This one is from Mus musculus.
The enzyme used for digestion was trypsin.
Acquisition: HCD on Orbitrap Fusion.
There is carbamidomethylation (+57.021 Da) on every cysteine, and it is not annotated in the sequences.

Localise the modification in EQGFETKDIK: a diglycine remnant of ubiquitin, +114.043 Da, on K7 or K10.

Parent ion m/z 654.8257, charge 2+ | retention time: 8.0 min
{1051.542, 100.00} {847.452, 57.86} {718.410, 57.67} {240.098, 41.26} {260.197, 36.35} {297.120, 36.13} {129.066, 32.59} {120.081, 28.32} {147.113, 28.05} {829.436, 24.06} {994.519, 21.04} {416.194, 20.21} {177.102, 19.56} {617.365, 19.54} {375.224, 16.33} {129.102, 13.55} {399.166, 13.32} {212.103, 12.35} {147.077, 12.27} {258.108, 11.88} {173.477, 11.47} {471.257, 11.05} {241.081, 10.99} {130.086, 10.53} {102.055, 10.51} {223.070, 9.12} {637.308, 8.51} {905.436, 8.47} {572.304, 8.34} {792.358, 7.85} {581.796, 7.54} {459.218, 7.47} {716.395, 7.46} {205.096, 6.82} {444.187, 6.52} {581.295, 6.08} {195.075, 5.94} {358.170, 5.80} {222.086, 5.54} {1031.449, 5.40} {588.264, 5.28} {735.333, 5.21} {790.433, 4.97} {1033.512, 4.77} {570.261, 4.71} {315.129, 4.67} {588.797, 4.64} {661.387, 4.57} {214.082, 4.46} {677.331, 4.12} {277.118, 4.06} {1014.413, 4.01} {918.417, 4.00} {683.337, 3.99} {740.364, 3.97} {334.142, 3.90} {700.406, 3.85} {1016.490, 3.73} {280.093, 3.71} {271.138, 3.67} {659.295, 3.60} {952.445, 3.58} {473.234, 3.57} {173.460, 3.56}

Site: K7. Peptide: EQGFETK[GG]DIK. There is a fit between y(1) at 147.113, y(2) at 260.197 and y(3) at 375.224 and K7, and none between y(1) at 147.113, y(2) at 260.197 and y(3) at 375.224 and K10.

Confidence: 99%
Assignments:
- a(1), 102.055
- imm(F), 120.081
- y(1)-18, 129.102
- y(1)-17, 130.086
- y(1), 147.113
- internal-GF-28, 177.102
- internal-GF, 205.096
- b(2)-18, 240.098
- b(2)-17, 241.081
- b(2), 258.108
- y(2), 260.197
- internal-FE, 277.118
- b(3)-18, 297.120
- b(3), 315.129
- internal-GFE, 334.142
- internal-K[GG]D, 358.170
- y(3), 375.224
- b(4)-18, 444.187
- internal-TK[GG]D, 459.218
- internal-K[GG]DI, 471.257
- internal-ETK[GG], 473.234
- internal-TK[GG]DI, 572.304
- y(9)-18^2+, 581.295
- y(9)-17^2+, 581.796
- internal-ETK[GG]D, 588.264
- y(4), 617.365
- y(5), 718.410
- y(6)-18, 829.436
- y(6), 847.452
- y(7), 994.519
- b(8)-18, 1031.449
- y(8), 1051.542